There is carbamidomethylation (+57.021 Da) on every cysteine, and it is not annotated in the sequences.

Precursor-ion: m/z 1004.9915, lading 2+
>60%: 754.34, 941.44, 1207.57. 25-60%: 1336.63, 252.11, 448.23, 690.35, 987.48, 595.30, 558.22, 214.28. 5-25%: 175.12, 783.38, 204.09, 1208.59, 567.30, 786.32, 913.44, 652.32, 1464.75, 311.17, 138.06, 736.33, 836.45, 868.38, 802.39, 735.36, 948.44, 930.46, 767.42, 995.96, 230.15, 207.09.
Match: LASGDTKEGYGYTGSPIHR (99%)
Chemical formula: C87H133N25O30 | Calculated monoisotopic mass: 2007.9650 Da | Matched intensity: 38% | Bonds covered: 9 of 18 | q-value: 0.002 | Protein: Peptidyl-prolyl cis-trans isomerase (DPMN_174275, A0A9D4E4F8) | Protein positions: 68-86 | Organism: Dreissena polymorpha | Precursor neutral mass: 2007.968 Da
Fragment matches:
175.12: y1
311.17: b4-18
595.30: y11-18^2
767.42: y7
783.38: y14^2
802.39: b8
913.44: y8-17
930.46: y8
948.44: y18^2
987.48: y9
995.96: parent-18^2
1207.57: y11
1336.63: y12
1464.75: y13

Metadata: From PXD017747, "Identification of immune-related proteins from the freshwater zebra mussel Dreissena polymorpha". Species sampled: Dreissena polymorpha. The protease here was trypsin. Mass spectrometer: Q Exactive HF.